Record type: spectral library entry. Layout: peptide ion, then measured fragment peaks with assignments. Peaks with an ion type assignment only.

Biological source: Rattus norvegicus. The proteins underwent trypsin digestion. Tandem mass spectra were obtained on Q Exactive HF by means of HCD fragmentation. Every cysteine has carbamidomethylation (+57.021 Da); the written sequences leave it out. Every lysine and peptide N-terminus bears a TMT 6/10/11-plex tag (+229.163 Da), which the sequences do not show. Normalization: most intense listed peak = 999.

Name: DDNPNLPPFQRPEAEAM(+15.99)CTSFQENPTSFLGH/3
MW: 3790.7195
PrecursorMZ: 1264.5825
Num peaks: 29
110.0717 445 H immonium
120.0808 58 F immonium
156.0770 999 y1
195.0881 118 y2-H2O
213.0984 837 y2
230.1705 61 whole tag
326.1826 307 y3
345.1976 154 b1
460.2247 659 b2
473.2518 223 y4
560.2832 192 y5
574.2677 314 b3
740.3701 54 y7-H2O
758.3839 436 y7
762.3952 121 b11++
762.8962 128 b11++ 13C
785.3631 241 b5
870.4521 139 a6
872.4299 131 y8
875.4374 86 b13++
898.4481 706 b6
975.4838 83 b15++
975.9790 111 b15++ 13C
1001.4635 56 y9
1011.0006 65 b16++
1258.9122 114 prec-NH3+++
1447.6442 52 y25++
1448.1423 162 y25++ 13C
1517.6790 87 b24++
Match confidence: 99%

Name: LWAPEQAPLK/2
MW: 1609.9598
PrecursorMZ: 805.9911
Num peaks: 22
230.1705 952 whole tag
315.2600 274 a1
343.2545 999 b1
355.1606 50 int(PEQ)
376.2754 525 y1
426.2001 55 int(APEQ)
501.3420 77 a2
529.3341 632 b2
572.3806 108 a3
586.4137 762 y3
600.3713 797 b3
657.4517 231 y4
785.5045 88 y5
797.4713 82 prec-NH3++
826.4696 71 b5
926.5267 38 a6
954.5223 159 b6
1011.6047 846 y7
1025.5645 223 b7
1082.6423 259 y8
1235.7018 47 b9
1268.7228 208 y9
Match confidence: 99%

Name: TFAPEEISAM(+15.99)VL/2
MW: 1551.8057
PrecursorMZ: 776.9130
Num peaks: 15
102.0555 113 E immonium
120.0811 214 F immonium
230.1706 999 whole tag
306.1112 109 int(SAM(+15.99))
356.1445 126 int(PEE)
378.2036 61 y3
549.3242 559 b3
760.4055 397 y7-H2O
904.4636 668 b6
1017.5459 214 b7
1086.5798 83 b8-H2O
1104.5835 126 b8
1157.6071 68 b9-H2O
1175.6066 111 b9
1322.6240 59 b10
Match confidence: 99%

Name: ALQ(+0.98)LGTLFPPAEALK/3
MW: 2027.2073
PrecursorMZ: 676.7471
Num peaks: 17
120.0810 665 F immonium
230.1705 489 whole tag
273.2131 168 a1
376.2760 999 y1
429.2723 116 y6++
477.7947 939 y7++
489.3573 212 y2
543.3311 135 b3
560.3967 322 y3
649.3880 213 y10-H2O++
796.4760 229 b6-H2O
814.4894 357 b6
857.5330 358 y6
909.5563 149 b7-H2O
927.5738 326 b7
954.5797 383 y7
1074.6379 309 b8
Match confidence: 95%

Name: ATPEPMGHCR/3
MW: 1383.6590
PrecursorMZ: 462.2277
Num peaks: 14
110.0718 415 H immonium
112.0863 116 R-NH3 immonium
158.0916 141 y1-NH3
175.1194 720 y1
230.1707 603 whole tag
301.2050 140 b1
379.1664 188 y6++
402.2539 999 b2
472.2054 183 y3
529.2311 581 y4
600.3583 157 a4
628.3527 702 b4
660.2710 300 y5
757.3232 492 y6
Match confidence: 99%